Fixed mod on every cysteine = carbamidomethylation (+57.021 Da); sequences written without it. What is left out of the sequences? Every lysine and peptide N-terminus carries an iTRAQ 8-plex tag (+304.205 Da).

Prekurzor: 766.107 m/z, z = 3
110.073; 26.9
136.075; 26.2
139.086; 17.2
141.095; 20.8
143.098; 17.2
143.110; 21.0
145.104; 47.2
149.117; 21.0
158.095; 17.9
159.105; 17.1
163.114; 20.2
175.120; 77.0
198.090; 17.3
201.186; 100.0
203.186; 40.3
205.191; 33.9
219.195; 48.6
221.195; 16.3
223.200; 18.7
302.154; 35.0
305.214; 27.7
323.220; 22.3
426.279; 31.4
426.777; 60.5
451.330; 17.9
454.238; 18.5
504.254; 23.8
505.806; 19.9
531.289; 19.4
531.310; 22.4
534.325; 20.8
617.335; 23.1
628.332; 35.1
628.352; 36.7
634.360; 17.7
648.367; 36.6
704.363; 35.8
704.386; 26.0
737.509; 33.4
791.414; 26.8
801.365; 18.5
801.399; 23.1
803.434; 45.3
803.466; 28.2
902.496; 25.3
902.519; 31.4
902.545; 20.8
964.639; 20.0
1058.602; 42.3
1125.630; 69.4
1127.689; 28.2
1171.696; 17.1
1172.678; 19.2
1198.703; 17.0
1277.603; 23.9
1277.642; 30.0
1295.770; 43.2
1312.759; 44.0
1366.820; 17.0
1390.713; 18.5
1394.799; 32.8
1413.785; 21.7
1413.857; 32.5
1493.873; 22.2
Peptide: KASDDLGVVVSLGTGNR (99%)
Elemental formula: C84[13C]14H170N28[15N]2O32
Calculated monoisotopic mass: 2295.3008 Da
Cleavages seen: 11 of 16
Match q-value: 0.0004
Protein match: Adenosine deaminase RNA specific (ADAR, A0ABI7YZ95)
Location: 785-801
Precursor neutral mass: 2295.299 Da
Fragment matches:
175.120	y1
504.254	y5
617.335	y6
704.363	y7
803.434	y8
902.496	y9
1058.602	y11
1171.696	y12
737.509	b1
505.806	b4++
1125.630	b5
648.367	b7++
1394.799	b8
1493.873	b9
158.095	y1-NH3
305.214	whole tag

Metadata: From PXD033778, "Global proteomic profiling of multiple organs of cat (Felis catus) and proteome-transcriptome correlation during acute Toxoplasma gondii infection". In terms of species, the sample is from Felis catus. Sample details: time: 7 days post-infection. The proteins underwent trypsin digestion. The measurements were made on TripleTOF 5600.